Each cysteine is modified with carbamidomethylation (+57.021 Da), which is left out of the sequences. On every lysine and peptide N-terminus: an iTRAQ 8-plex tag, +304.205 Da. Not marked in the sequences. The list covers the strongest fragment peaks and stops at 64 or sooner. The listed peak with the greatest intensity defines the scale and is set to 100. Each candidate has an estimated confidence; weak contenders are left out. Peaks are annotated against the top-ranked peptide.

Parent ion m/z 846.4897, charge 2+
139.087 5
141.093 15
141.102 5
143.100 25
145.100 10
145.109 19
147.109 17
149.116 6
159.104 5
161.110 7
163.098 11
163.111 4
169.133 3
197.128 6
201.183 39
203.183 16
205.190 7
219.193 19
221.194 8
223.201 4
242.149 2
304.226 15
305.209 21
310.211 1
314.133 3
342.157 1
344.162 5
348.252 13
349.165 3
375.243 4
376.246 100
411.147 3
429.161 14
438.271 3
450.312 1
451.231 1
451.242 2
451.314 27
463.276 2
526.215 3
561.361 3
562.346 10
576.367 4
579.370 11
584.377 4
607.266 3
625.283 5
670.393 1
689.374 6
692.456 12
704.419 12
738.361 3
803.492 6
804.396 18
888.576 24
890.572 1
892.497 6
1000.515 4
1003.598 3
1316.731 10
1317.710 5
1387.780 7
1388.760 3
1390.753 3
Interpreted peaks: y1 +K (451.314); y2 +Q (579.370); y3 +I (692.456); y5 +PV (888.576); y6 +D (1003.598); y9 +PTD (1316.731); b1 +A (376.246); b4 +PTD (689.374); b5 +D (804.396); b7 +PV (1000.515); y2-H2O (561.361); y2-NH3 (562.346); a1 (348.252); internal PVI (310.211); internal PTD (314.133); internal PTDD (429.161); internal PVIQ (438.271); cleaved tag (305.209)
Best match: APTDDPVIQK
Estimated confidence: 0.99
Theoretical neutral mass: 1690.9715 Da
Organism: Microcystis aeruginosa
Order not fixed by the main ion series: P2-D4, P6-V7

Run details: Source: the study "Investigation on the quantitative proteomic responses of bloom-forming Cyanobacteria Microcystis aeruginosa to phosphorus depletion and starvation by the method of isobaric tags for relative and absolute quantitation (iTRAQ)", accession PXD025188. The sample is from Microcystis aeruginosa. Experimental condition: strain: FACHB-905; material: cells; medium: BG-11 with varied phosphorus; time: 7 days; mixed conditions: phosphorus 5.4 mg/L (2 replicates), 0.054 mg/L (3 replicates), 0 mg/L (3 replicates); fraction: SCX fraction 6. Proteolytic enzyme: trypsin. Acquired on Q Exactive HF with HCD.